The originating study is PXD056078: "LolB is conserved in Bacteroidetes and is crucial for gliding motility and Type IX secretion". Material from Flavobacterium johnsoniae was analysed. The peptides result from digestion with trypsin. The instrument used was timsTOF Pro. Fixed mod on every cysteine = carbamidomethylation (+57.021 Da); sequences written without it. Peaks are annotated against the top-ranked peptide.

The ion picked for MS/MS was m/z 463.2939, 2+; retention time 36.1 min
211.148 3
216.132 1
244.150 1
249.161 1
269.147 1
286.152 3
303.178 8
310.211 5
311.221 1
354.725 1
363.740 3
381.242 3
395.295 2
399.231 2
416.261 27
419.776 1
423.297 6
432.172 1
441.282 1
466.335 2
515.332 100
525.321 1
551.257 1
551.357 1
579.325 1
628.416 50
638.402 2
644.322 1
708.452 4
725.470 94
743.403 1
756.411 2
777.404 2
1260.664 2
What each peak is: 303.178 y3; 416.261 y4; 515.332 y5; 628.416 y6; 725.470 y7; 419.776 y8++; 286.152 y3-NH3; 399.231 y4-NH3; 354.725 y7-NH3++; 310.211 internal PIV; 423.297 internal IPIV; 551.357 internal PIVLAG
First choice: SIPIVLAGR (99%)
Modified residues: none
Mass error: -2.6 ppm
Share of listed intensity explained: 89%
Bond coverage: 6 of 8
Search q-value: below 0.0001
Measured neutral mass: 924.573 Da